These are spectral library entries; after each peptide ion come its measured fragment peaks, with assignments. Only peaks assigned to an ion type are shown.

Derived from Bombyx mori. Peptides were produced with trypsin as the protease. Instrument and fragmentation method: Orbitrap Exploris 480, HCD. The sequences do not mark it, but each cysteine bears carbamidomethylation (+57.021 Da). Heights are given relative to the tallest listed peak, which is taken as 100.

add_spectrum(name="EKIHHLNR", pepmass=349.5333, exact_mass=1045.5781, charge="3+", ions=[(110.0715,100,"imm H"),(158.0927,11,"y1-NH3"),(175.1196,41,"y1"),(270.1565,27,"y4^2+"),(289.1644,10,"y2"),(338.6852,23,"y5^2+"),(343.5299,11,"parent-H2O^3+"),(402.2479,21,"y3"),(539.3082,25,"y4")])
Posterior probability: 0.99

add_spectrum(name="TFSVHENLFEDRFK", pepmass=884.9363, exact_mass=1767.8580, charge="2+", ions=[(221.1288,79,"a2"),(249.1244,56,"b2"),(267.1091,25,"int HE"),(318.1457,66,"b3-H2O"),(336.1565,51,"b3"),(417.2151,20,"b4-H2O"),(450.2833,43,"y3"),(544.2892,27,"a5"),(565.3111,32,"y4"),(572.2829,28,"b5"),(659.3188,17,"y10-NH3^2+"),(667.8298,100,"y10^2+"),(694.3583,17,"y5"),(701.3256,22,"b6"),(717.3651,18,"y11^2+"),(760.8802,29,"y12^2+"),(761.3804,33,"y12^2+ isotope"),(841.4227,45,"y6"),(875.9401,23,"parent-H2O^2+"),(876.4316,42,"parent-NH3^2+"),(954.5044,23,"y7"),(1068.5505,79,"y8"),(1179.5806,18,"y9-H2O"),(1180.5776,21,"y9-H2O isotope"),(1197.5916,95,"y9"),(1334.6526,90,"y10"),(1520.7477,22,"y12")])
Posterior probability: 0.99